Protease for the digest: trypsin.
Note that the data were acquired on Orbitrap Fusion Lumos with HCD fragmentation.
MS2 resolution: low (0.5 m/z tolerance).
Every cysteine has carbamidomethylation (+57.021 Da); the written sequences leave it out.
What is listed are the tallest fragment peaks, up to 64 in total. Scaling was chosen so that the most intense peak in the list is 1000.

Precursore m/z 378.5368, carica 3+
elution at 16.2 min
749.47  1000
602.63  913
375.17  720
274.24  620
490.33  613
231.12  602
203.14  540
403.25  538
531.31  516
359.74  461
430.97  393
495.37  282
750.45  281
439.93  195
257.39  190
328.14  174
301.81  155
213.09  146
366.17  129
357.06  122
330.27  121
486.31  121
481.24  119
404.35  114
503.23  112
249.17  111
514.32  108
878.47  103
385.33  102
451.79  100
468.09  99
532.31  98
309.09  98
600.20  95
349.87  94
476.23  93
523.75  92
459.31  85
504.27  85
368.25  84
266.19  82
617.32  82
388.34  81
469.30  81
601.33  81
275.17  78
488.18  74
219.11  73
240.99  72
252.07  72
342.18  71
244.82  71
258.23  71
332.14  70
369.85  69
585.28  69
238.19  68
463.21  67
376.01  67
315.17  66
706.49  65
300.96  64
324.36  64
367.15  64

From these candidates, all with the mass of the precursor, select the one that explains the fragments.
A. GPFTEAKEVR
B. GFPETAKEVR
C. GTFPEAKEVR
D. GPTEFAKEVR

Answer: D
Matching b and y ions: 10 for A, 9 for B, 10 for C and 14 for D.

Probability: 99%
Peak identities:
  274.24 y2+
  403.25 y3+
  531.31 y4+
  301.81 y5++
  749.47 y6+
  375.17 y6++
  878.47 y7+
  439.93 y7++
  490.33 y8++
  359.74 y9+++
  430.97 b8++
  238.19 b3-H2O+
  366.17 b7++ or y6-H2O++
  385.33 b4+ or y3-H2O+
  514.32 y4-NH3+ or b5-H2O+
  404.35 y3+ isotope
  750.45 y6+ isotope